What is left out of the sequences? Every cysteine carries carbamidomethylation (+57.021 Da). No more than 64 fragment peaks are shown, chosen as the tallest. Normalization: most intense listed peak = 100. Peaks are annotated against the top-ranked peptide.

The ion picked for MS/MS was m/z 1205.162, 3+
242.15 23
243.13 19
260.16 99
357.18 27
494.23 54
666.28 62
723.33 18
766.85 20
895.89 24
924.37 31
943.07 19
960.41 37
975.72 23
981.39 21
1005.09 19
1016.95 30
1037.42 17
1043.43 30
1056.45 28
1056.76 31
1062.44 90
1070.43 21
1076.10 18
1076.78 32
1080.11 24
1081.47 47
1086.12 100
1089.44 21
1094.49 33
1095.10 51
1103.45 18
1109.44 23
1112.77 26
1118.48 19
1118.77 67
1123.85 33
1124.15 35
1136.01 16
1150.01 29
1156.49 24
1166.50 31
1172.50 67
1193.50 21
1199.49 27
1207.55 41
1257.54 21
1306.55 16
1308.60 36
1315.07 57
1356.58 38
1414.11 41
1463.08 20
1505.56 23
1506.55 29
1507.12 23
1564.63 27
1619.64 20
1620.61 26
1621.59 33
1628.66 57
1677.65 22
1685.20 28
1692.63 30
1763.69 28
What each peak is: 260.16 y2; 494.23 b4; 666.28 b6; 924.37 b8; 981.39 b9; 1207.55 b11; 1308.60 b12; 723.33 b13++; 766.85 b14++; 895.89 b16++; 960.41 b17++; 1016.95 b18++; 1081.47 b19++; 1150.01 b20++; 1257.54 b22++; 1315.07 b23++; 1463.08 b25++; 1677.65 b30++; 242.15 y2-H2O; 243.13 y2-NH3; 1306.55 b23-NH3++; 1356.58 b24-H3PO4++; 1414.11 b25-H3PO4++; 1507.12 b27-H3PO4++; 1564.63 b28-H3PO4++; 1628.66 b30-H3PO4++; 1685.20 b31-H3PO4++; 1172.50 p-H3PO4+++; 1199.49 p-NH3+++; 357.18 int(DGAL)
Best hit: TR[Label:13C(6)]DDGDEEGLLTHSEEELEHSQDT[Phospho]DADDGALQ (confidence 90%); alternatively TR[Label:13C(6)]DDGDEEGLLTHSEEELEHS[Phospho]QDTDADDGALQ (confidence 5%)
Modified residues: a heavy SILAC label on R2 and phosphorylation on T24 | Formula: C134[13C]6H216N41O69P | Calculated monoisotopic mass: 3612.4592 Da | Protein match: RNA-binding protein Raly (RALY, Q9UKM9) | Position in protein: 275-306 | Taxon: Homo sapiens | Neutral mass: 3612.464 Da | Order not shown by the fragments: T1-D4, G5-D6, S21-Q22, T24-D25, A26-A30, L31-Q32

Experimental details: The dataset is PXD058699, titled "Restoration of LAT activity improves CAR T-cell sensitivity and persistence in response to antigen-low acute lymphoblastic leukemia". Sample species: Homo sapiens. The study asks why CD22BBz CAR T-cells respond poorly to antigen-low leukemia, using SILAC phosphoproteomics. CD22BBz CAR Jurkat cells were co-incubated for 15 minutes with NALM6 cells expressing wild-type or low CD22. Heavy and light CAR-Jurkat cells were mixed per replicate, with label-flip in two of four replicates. Enzymatic digestion was performed using trypsin. The mass spectrometer used was Q Exactive HF-X, with HCD as the fragmentation method.